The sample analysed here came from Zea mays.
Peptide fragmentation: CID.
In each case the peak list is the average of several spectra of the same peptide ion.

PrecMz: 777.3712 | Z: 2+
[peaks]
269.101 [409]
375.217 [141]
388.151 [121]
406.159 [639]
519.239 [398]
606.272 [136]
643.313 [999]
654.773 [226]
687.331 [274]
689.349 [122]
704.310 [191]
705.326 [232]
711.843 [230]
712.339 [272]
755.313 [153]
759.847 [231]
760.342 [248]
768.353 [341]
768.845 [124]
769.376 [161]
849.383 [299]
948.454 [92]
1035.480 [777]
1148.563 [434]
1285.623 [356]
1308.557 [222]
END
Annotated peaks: 375.217 is y3+ +EVK, 689.349 is y5+ +QW, 849.383 is y6+ +C[+57.0215], 948.454 is y7+ +V, 1035.480 is y8+ +S, 1148.563 is y9+ +L, 1285.623 is y10+ +H, 643.313 is y10++, 711.843 is y11++ +H, 269.101 is b2+ +MH, 406.159 is b3+ +H, 519.239 is b4+ +L, 606.272 is b5+ +S, 705.326 is b6+ +V, 1308.557 is b10+, 654.773 is b10++, 704.310 is b11++ +V, 388.151 is b3-H2O+, 687.331 is b6-H2O+, 768.353 is parent-H2O++, 768.845 is parent-NH3++, 712.339 is y11++ 13C
Shortlist:
1) MHHLSVC[+57.0215]QWEVK: 99%
Modified residues: carbamidomethylation on C7
Bonds covered: 10 of 11